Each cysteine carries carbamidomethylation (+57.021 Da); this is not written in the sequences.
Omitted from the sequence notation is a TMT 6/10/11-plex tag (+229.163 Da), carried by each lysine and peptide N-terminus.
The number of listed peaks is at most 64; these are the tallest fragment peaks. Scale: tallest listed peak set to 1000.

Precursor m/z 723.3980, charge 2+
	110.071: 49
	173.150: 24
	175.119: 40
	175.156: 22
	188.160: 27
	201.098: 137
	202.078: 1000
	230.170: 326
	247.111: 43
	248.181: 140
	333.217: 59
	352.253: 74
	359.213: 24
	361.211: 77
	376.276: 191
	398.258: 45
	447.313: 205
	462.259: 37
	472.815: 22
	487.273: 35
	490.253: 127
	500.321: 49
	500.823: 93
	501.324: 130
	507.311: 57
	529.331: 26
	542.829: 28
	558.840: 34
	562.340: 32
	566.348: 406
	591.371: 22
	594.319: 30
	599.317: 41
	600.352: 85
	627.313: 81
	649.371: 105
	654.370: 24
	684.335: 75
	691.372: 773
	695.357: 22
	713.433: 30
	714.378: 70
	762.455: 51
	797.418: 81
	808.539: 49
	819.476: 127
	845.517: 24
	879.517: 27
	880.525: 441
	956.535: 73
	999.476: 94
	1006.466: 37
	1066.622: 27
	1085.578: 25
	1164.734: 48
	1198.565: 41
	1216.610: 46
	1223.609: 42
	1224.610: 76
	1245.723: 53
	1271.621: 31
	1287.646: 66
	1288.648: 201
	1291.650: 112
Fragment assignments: imm. H 110.071 | intact tag 230.170 | a1 333.217 | b1 361.211 | y1 376.276 | y2 447.313 | a2 462.259 | b2 490.253 | y3 562.340 | a3 599.317 | b3 627.313 | y4 649.371 | b4 684.335 | y5 762.455 | b5 797.418 | y6 819.476 | y7 956.535 | b7 999.476 | y8 1085.578
Potential peptides: {"MEHGISDAK": "99%"}
Modified residues: only the fixed ones | Precursor error: +4.5 ppm | Matched intensity: 28% | Backbone bonds with an ion: 8 of 8 | Observed mass: 1444.781 Da

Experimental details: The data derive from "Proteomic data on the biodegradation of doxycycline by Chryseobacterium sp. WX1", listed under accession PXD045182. The sample is from Chryseobacterium sp. P567. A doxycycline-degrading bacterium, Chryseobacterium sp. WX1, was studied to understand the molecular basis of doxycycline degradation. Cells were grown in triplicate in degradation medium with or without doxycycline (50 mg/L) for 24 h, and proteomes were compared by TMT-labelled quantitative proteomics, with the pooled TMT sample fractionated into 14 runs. The peptides come from proteins digested with trypsin. Recorded with HCD fragmentation (instrument: Orbitrap Exploris 480).